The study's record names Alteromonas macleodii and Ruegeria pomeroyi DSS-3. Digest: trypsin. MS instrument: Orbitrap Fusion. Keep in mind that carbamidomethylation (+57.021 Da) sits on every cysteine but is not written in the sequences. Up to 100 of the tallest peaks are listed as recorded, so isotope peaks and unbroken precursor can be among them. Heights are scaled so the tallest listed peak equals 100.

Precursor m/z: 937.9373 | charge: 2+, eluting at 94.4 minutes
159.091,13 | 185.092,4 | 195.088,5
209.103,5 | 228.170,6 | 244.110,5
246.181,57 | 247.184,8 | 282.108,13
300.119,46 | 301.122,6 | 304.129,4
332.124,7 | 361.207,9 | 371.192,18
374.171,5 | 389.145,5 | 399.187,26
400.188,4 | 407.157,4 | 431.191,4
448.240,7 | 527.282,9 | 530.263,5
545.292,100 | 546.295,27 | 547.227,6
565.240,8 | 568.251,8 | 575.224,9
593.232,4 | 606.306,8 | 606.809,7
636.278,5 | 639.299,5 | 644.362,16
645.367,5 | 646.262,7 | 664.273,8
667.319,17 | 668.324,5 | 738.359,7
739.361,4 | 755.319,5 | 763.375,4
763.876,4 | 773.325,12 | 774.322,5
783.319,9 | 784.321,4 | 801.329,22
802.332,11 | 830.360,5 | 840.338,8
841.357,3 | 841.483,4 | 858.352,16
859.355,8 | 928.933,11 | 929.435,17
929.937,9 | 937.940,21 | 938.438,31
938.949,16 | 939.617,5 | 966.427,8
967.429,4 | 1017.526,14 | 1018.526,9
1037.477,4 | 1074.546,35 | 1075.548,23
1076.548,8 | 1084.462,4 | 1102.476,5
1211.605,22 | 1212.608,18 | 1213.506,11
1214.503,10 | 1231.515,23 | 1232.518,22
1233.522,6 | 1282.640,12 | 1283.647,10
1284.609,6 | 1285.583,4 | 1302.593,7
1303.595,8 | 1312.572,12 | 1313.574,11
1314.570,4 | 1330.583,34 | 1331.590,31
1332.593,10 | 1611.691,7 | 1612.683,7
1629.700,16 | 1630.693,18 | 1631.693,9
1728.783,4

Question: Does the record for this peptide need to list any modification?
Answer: No.

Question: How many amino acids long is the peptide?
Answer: 17 residues in total.

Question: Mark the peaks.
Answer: y2+ at 246.181; y3+ at 361.207; y4+ at 448.240; y5+ at 545.292; y6+ at 644.362; y9+ at 1017.526; y10+ at 1074.546; y11+ at 1211.605; y11++ at 606.306; y12+ at 1282.640; y14++ at 763.375; b4+ at 407.157; b5+ at 593.232; b6+ at 664.273; b7+ at 801.329; b8+ at 858.352; b10+ at 1102.476; b11+ at 1231.515; b12+ at 1330.583; b15+ at 1629.700; y2-H2O+ at 228.170; y5-H2O+ at 527.282; b3-H2O+ at 332.124; b4-H2O+ at 389.145; b5-H2O+ at 575.224; b6-H2O+ at 646.262; b7-H2O+ at 783.319; b8-H2O+ at 840.338; b10-H2O+ at 1084.462; b11-H2O+ at 1213.506; b12-H2O+ at 1312.572; b15-H2O+ at 1611.691; a5+ at 565.240; a6+ at 636.278; a8+ at 830.360; a12+ at 1302.593; precursor-H2O++ at 928.933; precursor++ at 937.940; int(PS) at 185.092; int(HG) at 195.088; int(AH) at 209.103; int(GW) at 244.110; int(PSD-H2O) at 282.108; int(PSD) at 300.119; int(PFE) at 374.171; int(VPSD) at 399.187; int(GPFE) at 431.191; W immonium at 159.091; y2+ M+1 at 247.184; int(PSD) M+1 at 301.122; int(VPSD) M+1 at 400.188; y5+ M+1 at 546.295; y11++ M+1 at 606.809; y6+ M+1 at 645.367; y14++ M+1 at 763.876; b7-H2O+ M+1 at 784.321; b7+ M+1 at 802.332; b8+ M+1 at 859.355; precursor-H2O++ M+1 at 929.435; precursor-H2O++ M+2 at 929.937; precursor++ M+1 at 938.438; y9+ M+1 at 1018.526; y10+ M+1 at 1075.548; y10+ M+2 at 1076.548; y11+ M+1 at 1212.608; b11-H2O+ M+1 at 1214.503; b11+ M+1 at 1232.518; b11+ M+2 at 1233.522; y12+ M+1 at 1283.647; a12+ M+1 at 1303.595; b12-H2O+ M+1 at 1313.574; b12-H2O+ M+2 at 1314.570; b12+ M+1 at 1331.590; b12+ M+2 at 1332.593; b15-H2O+ M+1 at 1612.683; b15+ M+1 at 1630.693; b15+ M+2 at 1631.693

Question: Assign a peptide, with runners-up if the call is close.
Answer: EGYGWAHGPFEVPSDVK
Confidence in the match: very high, 99%

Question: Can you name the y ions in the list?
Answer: y2, y3, y4, y5, y6, y9, y10, y11, y12 and y14.

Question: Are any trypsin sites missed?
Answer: None present.

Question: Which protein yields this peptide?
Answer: Transketolase (tkt, Q5LSA3, Ruegeria pomeroyi), residues 279 to 295.

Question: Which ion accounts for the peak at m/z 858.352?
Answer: mz=858.352; ion=b8+; description=the first 8 residues (EGYGWAHG), charge 1+